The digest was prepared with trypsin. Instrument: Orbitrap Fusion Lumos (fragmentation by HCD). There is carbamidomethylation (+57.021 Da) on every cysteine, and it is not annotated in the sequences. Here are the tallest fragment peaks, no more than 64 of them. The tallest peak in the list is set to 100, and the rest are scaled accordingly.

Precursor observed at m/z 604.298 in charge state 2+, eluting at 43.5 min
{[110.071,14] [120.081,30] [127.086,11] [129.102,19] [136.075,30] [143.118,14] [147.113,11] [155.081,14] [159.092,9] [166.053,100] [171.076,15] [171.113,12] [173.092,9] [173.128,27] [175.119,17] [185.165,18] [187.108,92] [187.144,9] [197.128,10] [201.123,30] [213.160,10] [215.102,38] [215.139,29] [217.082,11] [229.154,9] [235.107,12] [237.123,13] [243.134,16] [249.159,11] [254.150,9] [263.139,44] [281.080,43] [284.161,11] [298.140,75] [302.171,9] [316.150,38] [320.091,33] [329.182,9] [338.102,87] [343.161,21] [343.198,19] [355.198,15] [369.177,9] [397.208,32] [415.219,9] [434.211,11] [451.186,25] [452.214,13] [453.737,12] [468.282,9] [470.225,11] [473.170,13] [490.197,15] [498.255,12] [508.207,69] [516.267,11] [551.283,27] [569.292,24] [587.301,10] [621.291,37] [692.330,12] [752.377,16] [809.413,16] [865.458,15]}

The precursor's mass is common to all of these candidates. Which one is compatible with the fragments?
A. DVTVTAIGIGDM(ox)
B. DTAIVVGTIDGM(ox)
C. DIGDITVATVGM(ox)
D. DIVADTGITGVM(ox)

Option A: DVTVTAIGIGDM(ox). b and y ions matched to peaks: 12 for A, 4 for B, 1 for C and 1 for D.

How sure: almost certain
Peak assignments: 166.053 [y1 +M(ox)] | 281.080 [y2 +D] | 338.102 [y3 +G] | 451.186 [y4 +I] | 508.207 [y5 +G] | 621.291 [y6 +I] | 692.330 [y7 +A] | 215.102 [b2 +DV] | 316.150 [b3 +T] | 415.219 [b4 +V] | 516.267 [b5 +T] | 587.301 [b6 +A] | 217.082 [y2-CH4SO] | 320.091 [y3-H2O] | 490.197 [y5-H2O] | 298.140 [b3-H2O] | 397.208 [b4-H2O] | 498.255 [b5-H2O] | 569.292 [b6-H2O] | 187.108 [a2] | 143.118 [internal IG-CO] | 155.081 [internal TA-H2O] | 171.113 [internal IG] | 173.092 [internal TA] | 173.128 [internal VT-CO] | 201.123 [internal VT] | 284.161 [internal TVT-H2O] | 302.171 [internal TVT] | 343.161 [internal GIGD] | 343.198 [internal TAIG]